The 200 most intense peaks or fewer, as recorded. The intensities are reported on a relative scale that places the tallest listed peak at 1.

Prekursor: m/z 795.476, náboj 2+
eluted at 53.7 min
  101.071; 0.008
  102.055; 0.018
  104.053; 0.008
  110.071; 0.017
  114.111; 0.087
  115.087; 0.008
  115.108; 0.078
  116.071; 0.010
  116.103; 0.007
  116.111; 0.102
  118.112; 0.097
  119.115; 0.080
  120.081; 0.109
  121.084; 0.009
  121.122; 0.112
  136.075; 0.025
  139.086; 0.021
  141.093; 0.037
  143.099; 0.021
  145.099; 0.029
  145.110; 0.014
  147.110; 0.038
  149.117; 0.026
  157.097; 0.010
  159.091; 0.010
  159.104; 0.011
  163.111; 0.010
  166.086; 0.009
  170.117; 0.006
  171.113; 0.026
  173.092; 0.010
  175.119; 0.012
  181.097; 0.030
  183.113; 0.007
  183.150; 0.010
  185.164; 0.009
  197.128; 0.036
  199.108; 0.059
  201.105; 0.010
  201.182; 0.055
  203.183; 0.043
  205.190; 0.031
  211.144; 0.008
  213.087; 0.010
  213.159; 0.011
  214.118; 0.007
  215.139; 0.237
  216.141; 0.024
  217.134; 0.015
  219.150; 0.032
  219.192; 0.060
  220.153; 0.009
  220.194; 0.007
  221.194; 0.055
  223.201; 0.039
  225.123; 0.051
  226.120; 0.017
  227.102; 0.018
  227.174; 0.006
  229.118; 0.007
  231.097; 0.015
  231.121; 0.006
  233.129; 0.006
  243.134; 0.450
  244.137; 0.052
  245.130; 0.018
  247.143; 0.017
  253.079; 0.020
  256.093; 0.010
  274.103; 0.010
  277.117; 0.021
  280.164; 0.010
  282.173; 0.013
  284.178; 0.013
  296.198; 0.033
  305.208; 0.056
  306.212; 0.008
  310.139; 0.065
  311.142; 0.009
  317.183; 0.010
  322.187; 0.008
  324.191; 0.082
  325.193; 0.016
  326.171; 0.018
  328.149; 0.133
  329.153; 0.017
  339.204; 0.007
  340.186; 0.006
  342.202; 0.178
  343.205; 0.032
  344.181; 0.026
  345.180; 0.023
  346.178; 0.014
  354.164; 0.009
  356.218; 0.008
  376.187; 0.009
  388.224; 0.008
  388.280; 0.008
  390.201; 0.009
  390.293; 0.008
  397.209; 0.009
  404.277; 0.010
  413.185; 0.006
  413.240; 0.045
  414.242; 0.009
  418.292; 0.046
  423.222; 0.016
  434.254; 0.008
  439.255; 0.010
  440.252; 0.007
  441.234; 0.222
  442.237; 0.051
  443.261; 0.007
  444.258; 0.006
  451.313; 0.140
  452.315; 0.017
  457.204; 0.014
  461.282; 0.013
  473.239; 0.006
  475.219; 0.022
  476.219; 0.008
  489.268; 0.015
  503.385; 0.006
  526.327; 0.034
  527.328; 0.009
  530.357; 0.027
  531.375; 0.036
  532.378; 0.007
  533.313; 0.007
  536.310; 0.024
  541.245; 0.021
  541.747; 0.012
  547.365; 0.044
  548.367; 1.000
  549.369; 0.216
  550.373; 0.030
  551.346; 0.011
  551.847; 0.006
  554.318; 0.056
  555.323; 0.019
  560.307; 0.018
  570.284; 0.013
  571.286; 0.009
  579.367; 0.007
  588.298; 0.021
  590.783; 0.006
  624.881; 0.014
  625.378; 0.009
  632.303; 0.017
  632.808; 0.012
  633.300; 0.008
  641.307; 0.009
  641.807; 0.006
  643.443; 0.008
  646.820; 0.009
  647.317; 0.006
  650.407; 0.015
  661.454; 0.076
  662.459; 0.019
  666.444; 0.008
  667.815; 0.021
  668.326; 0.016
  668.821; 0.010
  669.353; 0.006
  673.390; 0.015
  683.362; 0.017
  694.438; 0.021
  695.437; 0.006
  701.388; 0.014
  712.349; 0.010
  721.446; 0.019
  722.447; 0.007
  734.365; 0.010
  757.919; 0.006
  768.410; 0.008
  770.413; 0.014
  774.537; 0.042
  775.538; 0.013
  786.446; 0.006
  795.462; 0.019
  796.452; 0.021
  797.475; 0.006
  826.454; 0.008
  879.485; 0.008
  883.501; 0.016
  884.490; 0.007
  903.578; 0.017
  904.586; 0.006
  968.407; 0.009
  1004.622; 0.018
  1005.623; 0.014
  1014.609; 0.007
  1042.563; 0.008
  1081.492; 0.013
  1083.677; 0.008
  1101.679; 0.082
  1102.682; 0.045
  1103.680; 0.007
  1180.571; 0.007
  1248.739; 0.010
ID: EIVFPTELIPK(itraq8) 99%
Mods: an iTRAQ 8-plex tag on K11 | Elemental formula: C69[13C]7H124N15[15N]O20 | Calculated monoisotopic mass: 1588.9383 Da | Share of listed intensity explained: 69% | Cleavages seen: 9 of 10 | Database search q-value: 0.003 | Source protein: Uncharacterized protein (C7M84_009146, A0A3R7M492) | Protein positions: 104-114 | Measured neutral mass: 1588.937 Da | Residues whose order the peaks leave open: E1-I2
Assigned peaks: 102.055: a1; 114.111: reporter; 115.108: reporter; 116.103: reporter; 116.111: reporter; 118.112: reporter; 119.115: reporter; 121.122: reporter; 171.113: internal PT-CO; 181.097: internal PT-H2O; 183.150: internal IP-CO; 185.164: internal IV-CO; 199.108: internal PT; 211.144: internal IP; 213.087: internal TE-H2O; 213.159: internal IV; 215.139: a2; 216.141: a2 isotope; 217.134: internal FP-CO; 219.150: internal VF-CO; 220.153: internal VF-CO isotope; 225.123: b2-H2O; 227.174: internal LI; 231.097: internal TE; 243.134: b2; 244.137: b2 isotope; 245.130: internal FP; 247.143: internal VF; 310.139: internal PTE-H2O; 311.142: internal PTE-H2O isotope; 324.191: b3-H2O; 325.193: b3-H2O isotope; 326.171: internal TEL-H2O; 328.149: internal PTE; 329.153: internal PTE isotope; 342.202: b3; 343.205: b3 isotope; 344.181: internal TEL; 346.178: internal FPT; 356.218: internal ELI; 441.234: internal PTEL; 442.237: internal PTEL isotope; 451.313: y1; 452.315: y1 isotope; 475.219: internal FPTE; 476.219: internal FPTE isotope; 489.268: b4; 530.357: y2-H2O; 548.367: y2; 549.369: y2 isotope; 550.373: y2 2nd isotope; 551.346: y7++; 551.847: y7++ isotope; 554.318: internal PTELI; 555.323: internal PTELI isotope; 624.881: y8++; 625.378: y8++ isotope; 643.443: y3-H2O; 661.454: y3; 662.459: y3 isotope; 669.353: b6-H2O; 774.537: y4; 775.538: y4 isotope; 903.578: y5; 904.586: y5 isotope; 1004.622: y6; 1005.623: y6 isotope; 1042.563: b9; 1083.677: y7-H2O; 1101.679: y7; 1102.682: y7 isotope; 1103.680: y7 2nd isotope; 1248.739: y8

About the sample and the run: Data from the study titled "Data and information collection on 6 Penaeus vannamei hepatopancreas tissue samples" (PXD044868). Origin (species): Penaeus vannamei. Sample conditions: material: hepatopancreas; treatment: white spot syndrome virus infection; time: 12 h post infection. Digestion was done with trypsin. Source instrument: Q Exactive HF.